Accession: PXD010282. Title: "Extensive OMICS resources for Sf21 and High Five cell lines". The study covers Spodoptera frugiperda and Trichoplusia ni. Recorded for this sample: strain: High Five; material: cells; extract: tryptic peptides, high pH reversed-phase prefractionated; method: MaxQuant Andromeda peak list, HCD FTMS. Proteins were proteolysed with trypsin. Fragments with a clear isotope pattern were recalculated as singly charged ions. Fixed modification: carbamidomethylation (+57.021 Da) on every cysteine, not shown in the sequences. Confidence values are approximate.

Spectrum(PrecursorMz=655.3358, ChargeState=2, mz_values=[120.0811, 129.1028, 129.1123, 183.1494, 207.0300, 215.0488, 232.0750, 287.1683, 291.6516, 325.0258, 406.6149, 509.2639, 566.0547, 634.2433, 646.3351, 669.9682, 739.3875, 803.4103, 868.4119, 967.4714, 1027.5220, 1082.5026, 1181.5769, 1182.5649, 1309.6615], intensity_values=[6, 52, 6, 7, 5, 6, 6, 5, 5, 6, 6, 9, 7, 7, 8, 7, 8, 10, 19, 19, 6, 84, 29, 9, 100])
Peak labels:
- y5, 509.2639
- y8, 868.4119
- y9, 967.4714
- y10, 1082.5026
- y11, 1181.5769
- y1-H2O, 129.1028
- precursor-H2O++, 646.3351
- precursor, 1309.6615
- imm F, 120.0811
Putative peptide: KVDVETEGGTFK (probable)
Molecular formula: C57H92N14O21; Calculated monoisotopic mass: 1308.6561 Da; Error: +0.7 ppm; Bond coverage: 5 of 11; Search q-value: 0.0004; Protein match: Protein phosphatase methylesterase 1 (LOC113499450, A0A7E5W670); Location: 49-60; Organism: Trichoplusia ni; Measured neutral mass: 1308.657 Da